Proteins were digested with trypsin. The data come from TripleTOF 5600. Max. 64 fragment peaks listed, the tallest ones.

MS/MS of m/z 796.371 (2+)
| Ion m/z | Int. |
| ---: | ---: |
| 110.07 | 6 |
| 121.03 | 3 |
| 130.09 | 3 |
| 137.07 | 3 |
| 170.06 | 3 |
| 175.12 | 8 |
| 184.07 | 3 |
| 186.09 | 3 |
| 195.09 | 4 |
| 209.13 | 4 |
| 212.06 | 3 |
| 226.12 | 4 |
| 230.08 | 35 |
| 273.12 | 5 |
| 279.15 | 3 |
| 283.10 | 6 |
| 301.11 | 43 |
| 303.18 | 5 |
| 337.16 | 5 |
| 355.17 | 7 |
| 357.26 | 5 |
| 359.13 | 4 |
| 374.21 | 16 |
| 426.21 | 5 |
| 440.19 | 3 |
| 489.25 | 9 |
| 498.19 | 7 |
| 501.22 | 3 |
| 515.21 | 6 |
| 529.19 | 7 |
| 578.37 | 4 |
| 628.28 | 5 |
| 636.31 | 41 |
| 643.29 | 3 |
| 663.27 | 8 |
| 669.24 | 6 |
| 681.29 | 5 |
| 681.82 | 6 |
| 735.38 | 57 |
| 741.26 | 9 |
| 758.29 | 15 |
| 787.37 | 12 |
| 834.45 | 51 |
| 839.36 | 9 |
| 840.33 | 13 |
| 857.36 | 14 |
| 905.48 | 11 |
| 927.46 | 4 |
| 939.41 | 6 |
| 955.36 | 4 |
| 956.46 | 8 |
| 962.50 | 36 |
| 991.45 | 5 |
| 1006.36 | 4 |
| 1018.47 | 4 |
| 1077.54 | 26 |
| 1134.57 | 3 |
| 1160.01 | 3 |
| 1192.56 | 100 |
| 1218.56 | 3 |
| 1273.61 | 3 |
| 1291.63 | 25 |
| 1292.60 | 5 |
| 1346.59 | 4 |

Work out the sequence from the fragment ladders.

With a charge of 2+, the precursor at m/z 796.371 amounts to 1590.727 Da as a neutral molecule.

We read the y series from the C-terminus, starting from water plus a proton (19.018):
y1 175.12: +156.10 = R
y ion 303.18: +128.06 = a gap, perhaps Q, or A + G
y ion 374.21: +71.03 = A
y ion 489.25: +115.04 = D
y ion 636.31: +147.06 = F
y ion 735.38: +99.07 = V
y ion 834.45: +99.07 = V
y ion 905.48: +71.03 = A
y ion 962.50: +57.02 = G
y ion 1077.54: +115.04 = D
y ion 1192.56: +115.02 = D
y ion 1291.63: +99.07 = V
Gap from the last y ion to MH+: 300.10 = a gap, perhaps H + Y, or N + W

b series, reading in from the N-terminus, initial value a proton (1.007):
b2 230.08: +229.07 = a gap, perhaps D + N
b3 301.11: +71.03 = A
b5 515.21: +214.10 = a gap, perhaps D + V
b ion 758.29: +243.08 = a gap, perhaps D + Q, or E + N
b ion 857.36: +99.07 = V
b ion 1346.59: +489.23 = a gap, not read here
Interval from the last b ion to the full peptide (MH+ less H2O): 227.13 = a gap, perhaps A + R, or L/I + N, or Q + V

b 1346.59 plus y 303.18 differs from the neutral mass plus two protons by 57.03 = G
b 1346.59 plus y 175.12 differs from the neutral mass plus two protons by 71.03 = A

Combined: [229.07 Da]AVDDGAVVFDAGAR. These steps give only the mass of each gap.

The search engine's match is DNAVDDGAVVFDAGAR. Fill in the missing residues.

229.07 = DN (calculated 229.070)
Whole peptide: calculated 1590.727 Da, measured 1590.727.

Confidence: almost certain, 99%
Matched peaks: 175.12 [y1], 303.18 [y3], 374.21 [y4], 489.25 [y5], 636.31 [y6], 735.38 [y7], 834.45 [y8], 905.48 [y9], 962.50 [y10], 1077.54 [y11], 1192.56 [y12], 1291.63 [y13], 230.08 [b2], 301.11 [b3], 515.21 [b5], 758.29 [b8], 857.36 [b9], 1346.59 [b14], 1273.61 [y13-H2O], 212.06 [b2-H2O], 283.10 [b3-H2O], 498.19 [b5-NH3], 669.24 [b7-H2O], 741.26 [b8-NH3], 839.36 [b9-H2O], 840.33 [b9-NH3], 939.41 [b10-NH3], 273.12 [a3], 787.37 [precursor-H2O 2+]